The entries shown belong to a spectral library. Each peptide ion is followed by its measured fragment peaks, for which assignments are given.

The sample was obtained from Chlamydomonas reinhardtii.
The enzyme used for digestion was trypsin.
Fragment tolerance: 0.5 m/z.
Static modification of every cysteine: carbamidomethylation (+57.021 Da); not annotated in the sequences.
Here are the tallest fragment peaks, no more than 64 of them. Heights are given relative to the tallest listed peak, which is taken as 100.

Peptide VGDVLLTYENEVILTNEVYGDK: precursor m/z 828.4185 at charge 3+
319.2 -> 14.7 [y3]
482.3 -> 48.8 [y4]
484.3 -> 15.6 [b5]
519.9 -> 11.0 [y9²⁺]
576.5 -> 15.6 [y10²⁺]
581.4 -> 23.4 [y5]
597.4 -> 31.8 [b6]
617.5 -> 19.1
666.9 -> 25.6 [b12²⁺]
667.5 -> 23.7
698.6 -> 20.7 [b7]
710.4 -> 18.4 [y6]
714.0 -> 12.5
723.6 -> 100.0 [b13²⁺]
724.6 -> 14.3
748.5 -> 11.5
780.1 -> 40.8 [b14²⁺]
781.1 -> 10.6
785.8 -> 12.0
795.6 -> 19.3
799.5 -> 10.6
801.7 -> 14.1
803.0 -> 12.8 [y14-H2O²⁺]
807.4 -> 20.7 [y7-NH3]
808.4 -> 13.8 [y7-NH3 isotope]
810.0 -> 77.5
810.8 -> 33.2
811.7 -> 14.8
812.7 -> 10.7
816.0 -> 11.7
817.0 -> 23.7
861.6 -> 11.9 [b8]
893.7 -> 20.8 [y15²⁺]
908.5 -> 13.7 [y8-NH3]
925.5 -> 96.3 [y8]
926.5 -> 36.9 [y8 isotope]
935.2 -> 24.8 [y16-H2O²⁺]
936.1 -> 12.3
944.2 -> 28.8 [y16²⁺]
945.2 -> 11.1
950.9 -> 12.7
952.2 -> 68.3 [b17²⁺]
953.1 -> 13.8
956.8 -> 19.1
982.6 -> 10.3
991.8 -> 23.5
992.6 -> 13.8
1000.8 -> 18.4 [y17²⁺]
1001.8 -> 55.9 [b18²⁺]
1002.7 -> 15.9
1021.6 -> 11.1 [y9-NH3]
1038.6 -> 65.8 [y9]
1039.6 -> 27.5 [y9 isotope]
1048.3 -> 11.8
1073.2 -> 18.8
1083.3 -> 27.0 [b19²⁺]
1151.7 -> 40.8 [y10]
1152.7 -> 20.1 [y10 isotope]
1233.7 -> 34.0 [b11]
1234.6 -> 18.9 [b11 isotope]
1332.7 -> 56.1 [b12]
1333.8 -> 31.1 [b12 isotope]
1445.8 -> 35.7 [b13]
1446.8 -> 23.9 [b13 isotope]
Certainty: 99%